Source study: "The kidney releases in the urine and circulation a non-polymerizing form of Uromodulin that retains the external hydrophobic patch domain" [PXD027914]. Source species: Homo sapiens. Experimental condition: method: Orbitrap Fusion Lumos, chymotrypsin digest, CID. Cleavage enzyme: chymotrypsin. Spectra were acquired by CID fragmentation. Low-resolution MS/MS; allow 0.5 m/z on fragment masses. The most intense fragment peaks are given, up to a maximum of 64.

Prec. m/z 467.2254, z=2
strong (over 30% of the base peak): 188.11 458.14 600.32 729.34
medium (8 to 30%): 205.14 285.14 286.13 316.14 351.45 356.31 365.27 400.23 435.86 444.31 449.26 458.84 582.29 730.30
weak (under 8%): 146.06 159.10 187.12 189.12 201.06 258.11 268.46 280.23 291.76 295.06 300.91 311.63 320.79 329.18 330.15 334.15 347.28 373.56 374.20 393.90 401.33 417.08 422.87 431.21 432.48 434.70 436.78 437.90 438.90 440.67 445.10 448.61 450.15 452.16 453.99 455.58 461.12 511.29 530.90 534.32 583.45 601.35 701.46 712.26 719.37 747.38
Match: RKDAEEW
Reliability: fairly confident
Modifications: none | Molecular formula: C40H60N12O14 | Precursor mass error: +1.1 ppm | Matched intensity: 61% | Cleavages seen: 4 of 6 | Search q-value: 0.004 | Protein's organism: Homo sapiens | Neutral mass: 932.436 Da | Order not fixed by the main ion series: R1-K2, A4-E5
Fragment annotation: 729.34 = b6+, 458.14 = p-H2O++, 600.32 = b5+, 188.11 = y1-NH3+, 316.14 = y2-H2O+, 205.14 = y1+, 730.30 = b6+ isotope, 365.27 = b6++, 582.29 = b5-H2O+, 285.14 = b2+, 400.23 = b3+, 334.15 = y2+, 159.10 = imm(W), 601.35 = b5+ isotope, 583.45 = b5-H2O+ isotope, 187.12 = y1-H2O+, 534.32 = y4+, 401.33 = b3+ isotope